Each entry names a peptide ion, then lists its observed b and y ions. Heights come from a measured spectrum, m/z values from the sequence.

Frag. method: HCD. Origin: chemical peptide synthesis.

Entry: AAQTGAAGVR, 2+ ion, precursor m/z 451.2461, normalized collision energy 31
143.08   27 "b2"
175.12   51 "y1"
271.14   6 "b3"
331.21   24 "y3"
402.25   32 "y4"
473.28   16 "y5"
530.30   83 "y6"
631.35   100 "y7"
759.41   28 "y8"

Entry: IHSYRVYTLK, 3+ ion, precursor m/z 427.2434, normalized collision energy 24
147.11   16 "y1"
251.15   24 "b2"
260.20   3 "y2"
338.18   1 "b3"
361.24   1 "y3"
460.24   3 "b7(2+)"
471.77   3 "y7(2+)"
510.77   21 "b8(2+)"
515.29   100 "y8(2+)"
524.31   1 "y4"
567.31   6 "b9(2+)"
583.82   70 "y9(2+)"
1020.53   5 "b8"
1029.57   1 "y8"

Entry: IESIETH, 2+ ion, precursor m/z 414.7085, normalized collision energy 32
156.08   100 "y1"
243.13   24 "b2"
257.12   66 "y2"
330.17   9 "b3"
386.17   24 "y3"
499.25   5 "y4"
586.28   35 "y5"
715.33   19 "y6"

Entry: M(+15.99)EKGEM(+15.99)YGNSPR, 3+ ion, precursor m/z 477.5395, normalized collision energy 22
175.12   1 "y1"
237.13   2 "y4(2+)"
265.64   3 "y5(2+)"
272.17   9 "y2"
277.09   5 "b2"
296.13   5 "b5(2+)"
347.17   21 "y6(2+)"
359.20   25 "y3"
369.64   63 "b6(2+)"
405.18   7 "b3"
420.69   10 "y7(2+)"
451.18   26 "b7(2+)"
462.20   3 "b4"
473.25   68 "y4"
479.69   35 "b8(2+)"
513.72   4 "y9(2+)"
530.27   100 "y5"
536.71   9 "b9(2+)"
577.77   13 "y10(2+)"
580.22   6 "b10(2+)"
591.24   15 "b5"
642.29   9 "y11(2+)"
693.33   54 "y6"
738.28   36 "b6"
901.34   3 "b7"
958.36   2 "b8"

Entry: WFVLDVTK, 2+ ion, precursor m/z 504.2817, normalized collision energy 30
147.11   10 "y1"
248.16   22 "y2"
334.15   21 "b2"
347.23   18 "y3"
433.22   3 "b3"
462.26   15 "y4"
575.34   39 "y5"
674.41   100 "y6"
821.48   68 "y7"

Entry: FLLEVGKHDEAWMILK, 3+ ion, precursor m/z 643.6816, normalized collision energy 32
147.11   38 "y1"
260.20   36 "y2"
261.16   72 "b2"
373.28   12 "y3"
374.24   6 "b3"
503.29   4 "b4"
504.32   8 "y4"
571.79   19 "y9(2+)"
635.83   5 "y10(2+)"
664.34   20 "y11(2+)"
690.40   6 "y5"
713.36   4 "b12(2+)"
713.88   42 "y12(2+)"
761.44   6 "y6"
778.40   42 "y13(2+)"
834.94   100 "y14(2+)"
890.48   8 "y7"
891.48   20 "y15(2+)"
1005.51   13 "y8"
1142.57   24 "y9"
1327.68   4 "y11"
1426.75   2 "y12"

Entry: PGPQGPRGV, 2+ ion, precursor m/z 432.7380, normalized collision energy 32
155.08   23 "b2"
175.11   1 "y2"
252.13   1 "b3"
345.69   2 "b7(2+)"
355.70   59 "y7(2+)"
380.19   5 "b4"
384.21   7 "y8(2+)"
428.26   11 "y4"
485.28   72 "y5"
613.34   35 "y6"
710.39   38 "y7"
767.42   100 "y8"

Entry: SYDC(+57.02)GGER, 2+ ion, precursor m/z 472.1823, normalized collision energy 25
175.12   3 "y1"
251.10   23 "b2"
347.13   5 "y6(2+)"
361.18   2 "y3"
366.13   9 "b3"
418.20   15 "y4"
428.67   7 "y7(2+)"
578.24   26 "y5"
693.26   100 "y6"